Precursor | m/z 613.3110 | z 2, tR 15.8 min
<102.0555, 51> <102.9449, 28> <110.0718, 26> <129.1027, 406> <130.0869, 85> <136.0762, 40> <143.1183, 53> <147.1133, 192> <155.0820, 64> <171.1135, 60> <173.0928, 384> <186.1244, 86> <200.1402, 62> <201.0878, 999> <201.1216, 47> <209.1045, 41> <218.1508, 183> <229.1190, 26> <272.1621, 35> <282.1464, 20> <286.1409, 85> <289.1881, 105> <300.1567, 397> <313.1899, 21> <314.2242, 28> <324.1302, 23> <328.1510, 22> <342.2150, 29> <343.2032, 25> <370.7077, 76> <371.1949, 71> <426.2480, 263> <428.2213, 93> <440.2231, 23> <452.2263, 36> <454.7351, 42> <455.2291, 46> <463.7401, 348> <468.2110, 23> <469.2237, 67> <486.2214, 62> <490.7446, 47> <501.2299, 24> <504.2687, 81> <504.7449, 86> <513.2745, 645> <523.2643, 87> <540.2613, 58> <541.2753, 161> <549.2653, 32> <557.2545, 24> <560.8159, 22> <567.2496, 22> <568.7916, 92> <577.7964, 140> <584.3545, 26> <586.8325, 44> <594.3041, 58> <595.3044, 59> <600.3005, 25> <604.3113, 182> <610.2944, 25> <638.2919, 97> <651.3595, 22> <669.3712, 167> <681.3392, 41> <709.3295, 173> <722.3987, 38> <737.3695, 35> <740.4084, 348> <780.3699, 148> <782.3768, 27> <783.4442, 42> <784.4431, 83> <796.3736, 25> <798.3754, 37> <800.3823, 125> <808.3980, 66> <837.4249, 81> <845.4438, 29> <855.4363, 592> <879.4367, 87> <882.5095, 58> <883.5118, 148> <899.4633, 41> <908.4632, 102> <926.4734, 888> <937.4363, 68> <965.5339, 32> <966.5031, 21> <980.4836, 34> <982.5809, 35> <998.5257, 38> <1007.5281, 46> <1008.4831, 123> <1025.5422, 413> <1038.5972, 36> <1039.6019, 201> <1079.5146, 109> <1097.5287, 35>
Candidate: AEVADAKDHAAK 99%
PTMs: none; Molecular formula: C51H84N16O19; Calculated monoisotopic mass: 1224.6099 Da; Share of listed intensity explained: 80%; Bond coverage: 11 of 11; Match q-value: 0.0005; Source protein: Iron-sulfur cluster-binding protein (DVU_3033, Q726S3); Organism: Nitratidesulfovibrio vulgaris; Measured neutral mass: 1224.607 Da
Explained peaks: y1 +K = 147.1133 | y2 +A = 218.1508 | y3 +A = 289.1881 | y4 +H = 426.2480 | y5 +D = 541.2753 | y6 +K = 669.3712 | y7 +A = 740.4084 | y7^2+ = 370.7077 | y8 +D = 855.4363 | y8^2+ = 428.2213 | y9 +A = 926.4734 | y9^2+ = 463.7401 | y10 +V = 1025.5422 | y10^2+ = 513.2745 | y11^2+ +E = 577.7964 | b2 +AE = 201.0878 | b3 +V = 300.1567 | b4 +A = 371.1949 | b5 +D = 486.2214 | b6 +A = 557.2545 | b8 +KD = 800.3823 | b9 +H = 937.4363 | b9^2+ = 469.2237 | b10 +A = 1008.4831 | b10^2+ = 504.7449 | b11 +A = 1079.5146 | b11^2+ = 540.2613 | y1-18 = 129.1027 | y1-17 = 130.0869 | y2-18 = 200.1402 | y2-17 = 201.1216 | y5-18 = 523.2643 | y6-18 = 651.3595 | y7-18 = 722.3987 | y8-18 = 837.4249 | y9-18 = 908.4632 | y9-18^2+ = 454.7351 | y9-17^2+ = 455.2291 | y10-18 = 1007.5281 | y10-18^2+ = 504.2687 | y11-18^2+ = 568.7916 | b3-18 = 282.1464 | b5-18 = 468.2110 | b8-18 = 782.3768 | a2 = 173.0928 | a3 = 272.1621 | a10 = 980.4836 | precursor-18^2+ = 604.3113 | int(VA-28) = 143.1183 | int(VA) = 171.1135 | int(HA) = 209.1045 | int(EV) = 229.1190 | int(VAD) = 286.1409 | int(DHA) = 324.1302 | int(AKDH) = 452.2263 | immonium E = 102.0555 | immonium H = 110.0718

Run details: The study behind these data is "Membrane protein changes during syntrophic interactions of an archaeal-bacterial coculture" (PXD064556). Species listed for the study: Nitratidesulfovibrio vulgaris str. Hildenborough and Methanococcus maripaludis S2. Experimental condition: material: whole cells; medium: CCMA medium, anaerobic, 37 °C; time: stationary phase. Digested with trypsin. Acquired on Orbitrap Exploris 480 with HCD.